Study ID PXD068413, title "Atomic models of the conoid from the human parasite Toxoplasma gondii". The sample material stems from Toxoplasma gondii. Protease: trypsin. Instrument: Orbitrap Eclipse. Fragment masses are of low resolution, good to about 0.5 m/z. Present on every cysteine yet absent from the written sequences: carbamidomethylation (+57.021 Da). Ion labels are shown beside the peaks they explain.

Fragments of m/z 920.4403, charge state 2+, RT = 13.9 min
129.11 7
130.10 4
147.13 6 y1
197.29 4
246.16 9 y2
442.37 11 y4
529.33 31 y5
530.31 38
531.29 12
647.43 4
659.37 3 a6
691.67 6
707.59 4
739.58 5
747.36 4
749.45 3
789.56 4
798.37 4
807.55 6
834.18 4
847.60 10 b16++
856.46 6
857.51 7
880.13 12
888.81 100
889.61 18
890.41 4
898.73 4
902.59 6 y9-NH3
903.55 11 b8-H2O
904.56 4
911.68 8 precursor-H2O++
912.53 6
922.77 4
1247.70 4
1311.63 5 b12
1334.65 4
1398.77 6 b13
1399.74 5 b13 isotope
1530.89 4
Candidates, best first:
- RQETATM[+15.9949]SSSSESPVVK 90%
Modified residues: oxidation on M7; Theoretical neutral mass: 1838.8680 Da; Intensity explained: 28%; Bond coverage: 4 of 16; Taxon: Toxoplasma gondii; Neutral mass: 1838.866 Da